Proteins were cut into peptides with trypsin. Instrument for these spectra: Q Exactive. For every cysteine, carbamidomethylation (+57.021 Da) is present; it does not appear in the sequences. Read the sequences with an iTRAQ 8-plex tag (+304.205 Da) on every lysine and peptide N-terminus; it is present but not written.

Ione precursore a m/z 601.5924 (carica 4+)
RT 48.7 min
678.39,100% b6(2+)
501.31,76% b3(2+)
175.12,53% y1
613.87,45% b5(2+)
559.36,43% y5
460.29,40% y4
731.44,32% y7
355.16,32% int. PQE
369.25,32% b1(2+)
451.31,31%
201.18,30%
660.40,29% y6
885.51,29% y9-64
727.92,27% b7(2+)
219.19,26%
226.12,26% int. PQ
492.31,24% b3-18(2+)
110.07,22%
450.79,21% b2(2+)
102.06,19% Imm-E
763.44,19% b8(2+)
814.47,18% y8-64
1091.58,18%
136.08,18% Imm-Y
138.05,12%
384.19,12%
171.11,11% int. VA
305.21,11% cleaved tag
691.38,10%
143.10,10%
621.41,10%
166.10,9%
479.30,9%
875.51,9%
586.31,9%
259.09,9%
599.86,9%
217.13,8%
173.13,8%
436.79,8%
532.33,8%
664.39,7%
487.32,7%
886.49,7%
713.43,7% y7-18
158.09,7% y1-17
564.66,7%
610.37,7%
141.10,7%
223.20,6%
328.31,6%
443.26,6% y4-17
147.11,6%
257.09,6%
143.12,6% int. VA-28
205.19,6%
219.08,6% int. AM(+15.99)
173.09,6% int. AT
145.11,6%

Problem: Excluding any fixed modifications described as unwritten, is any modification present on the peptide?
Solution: Yes, this peptide carries oxidation on M9.

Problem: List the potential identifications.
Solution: KYTPQEVAM(+15.99)ATVTALR (very high, 99%)

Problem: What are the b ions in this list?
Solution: b1, b2, b3, b5, b6, b7 and b8.

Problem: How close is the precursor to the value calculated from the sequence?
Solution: By calculation the m/z is 601.5936, which means an error of -2.0 ppm.